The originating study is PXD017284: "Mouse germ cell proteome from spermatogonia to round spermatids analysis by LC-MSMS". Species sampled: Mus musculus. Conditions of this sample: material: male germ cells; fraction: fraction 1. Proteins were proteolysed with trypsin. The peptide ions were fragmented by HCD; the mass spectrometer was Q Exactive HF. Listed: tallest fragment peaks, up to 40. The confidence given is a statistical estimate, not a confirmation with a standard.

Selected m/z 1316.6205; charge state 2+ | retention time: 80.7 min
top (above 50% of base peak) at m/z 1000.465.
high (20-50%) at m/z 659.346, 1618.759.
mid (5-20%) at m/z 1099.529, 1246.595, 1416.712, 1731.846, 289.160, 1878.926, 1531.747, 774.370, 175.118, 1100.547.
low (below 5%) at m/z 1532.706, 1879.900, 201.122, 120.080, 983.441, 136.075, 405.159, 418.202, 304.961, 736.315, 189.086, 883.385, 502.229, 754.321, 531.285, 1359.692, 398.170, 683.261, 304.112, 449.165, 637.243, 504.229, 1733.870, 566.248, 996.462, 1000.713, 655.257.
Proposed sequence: VTSTDSYFLSDGLFVPEDQLENR
Confidence: firm
Lower-ranked matches: nothing close
Modified residues: none
Precursor mass error: -2.9 ppm
Matched intensity: 90%
Backbone bonds with an ion: 17 of 22
Measured neutral mass: 2631.226 Da
Residues whose order the peaks leave open: V1-T2, S3-D5, S6-Y7, P16-E17
Peak identities: y1 = 175.118, y2 = 289.160, y3 = 418.202, y4 = 531.285, y5 = 659.346, y6 = 774.370, y8 = 1000.465, y9 = 1099.529, y10 = 1246.595, y11 = 1359.692, y12 = 1416.712, y13 = 1531.747, y14 = 1618.759, y15 = 1731.846, y16 = 1878.926, b2 = 201.122, b5 = 504.229, b7 = 754.321, y8-17 = 983.441, b7-18 = 736.315, b8-18 = 883.385, b9-18 = 996.462, TS internal = 189.086, STD internal = 304.112, SYF internal = 398.170, TSTD internal = 405.159, imm. F = 120.080, imm. Y = 136.075